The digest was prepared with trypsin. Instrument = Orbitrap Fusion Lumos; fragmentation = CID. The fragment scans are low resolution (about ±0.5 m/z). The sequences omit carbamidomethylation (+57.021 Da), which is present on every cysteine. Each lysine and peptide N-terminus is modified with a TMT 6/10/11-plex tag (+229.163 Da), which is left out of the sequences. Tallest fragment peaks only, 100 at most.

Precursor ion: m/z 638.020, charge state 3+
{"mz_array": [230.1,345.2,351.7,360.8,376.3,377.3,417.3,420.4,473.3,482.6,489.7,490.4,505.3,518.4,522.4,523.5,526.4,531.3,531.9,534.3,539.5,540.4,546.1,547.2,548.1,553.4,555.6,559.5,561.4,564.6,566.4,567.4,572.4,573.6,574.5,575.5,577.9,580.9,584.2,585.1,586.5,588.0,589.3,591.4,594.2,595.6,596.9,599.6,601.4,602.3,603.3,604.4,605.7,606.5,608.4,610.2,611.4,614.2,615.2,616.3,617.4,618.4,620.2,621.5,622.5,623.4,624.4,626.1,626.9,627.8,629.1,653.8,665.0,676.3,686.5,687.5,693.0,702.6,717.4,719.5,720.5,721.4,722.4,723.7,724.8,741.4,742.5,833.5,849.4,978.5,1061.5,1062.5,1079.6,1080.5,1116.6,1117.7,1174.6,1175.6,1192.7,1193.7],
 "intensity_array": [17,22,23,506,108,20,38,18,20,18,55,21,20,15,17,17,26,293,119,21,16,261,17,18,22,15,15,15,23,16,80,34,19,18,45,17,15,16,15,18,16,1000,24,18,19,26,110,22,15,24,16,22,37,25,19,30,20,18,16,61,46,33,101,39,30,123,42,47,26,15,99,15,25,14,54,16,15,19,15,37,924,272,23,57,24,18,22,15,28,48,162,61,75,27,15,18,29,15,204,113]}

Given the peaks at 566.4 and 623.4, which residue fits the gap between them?
Observed difference: 57.0. Matching residue: glycine (G). Residue mass: 57.0.

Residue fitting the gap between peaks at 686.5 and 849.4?
The two peaks differ by 162.9; this matches tyrosine (Y), residue mass 163.1.

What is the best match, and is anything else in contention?
VEVEYETLPGW(kyn)K
Posterior probability: 0.90

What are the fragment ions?
y_1: 376.3
y_2: 566.4
y_3: 623.4
y_4: 720.5
y_4^2: 360.8
y_5^2: 417.3
b_4: 686.5
b_5: 849.4
b_6: 978.5
b_7: 1079.6
b_7^2: 540.4
b_8: 1192.7
b_8^2: 596.9
b_7-18: 1061.5
b_7-18^2: 531.3
b_8-18: 1174.6
b_8-18^2: 588.0
y_1 iso1: 377.3
y_2 iso1: 567.4
y_3 iso1: 624.4
b_4 iso1: 687.5
y_4 iso1: 721.4
b_7-18 iso1: 1062.5
b_7 iso1: 1080.5
b_8-18 iso1: 1175.6
b_8 iso1: 1193.7

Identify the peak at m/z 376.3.
m/z: 376.3 | Ion: y_1 | Description: the last residue (K), charge 1+

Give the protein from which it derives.
Adenylosuccinate synthetase isozyme 1 (Adss1, P28650), residues 399 to 410.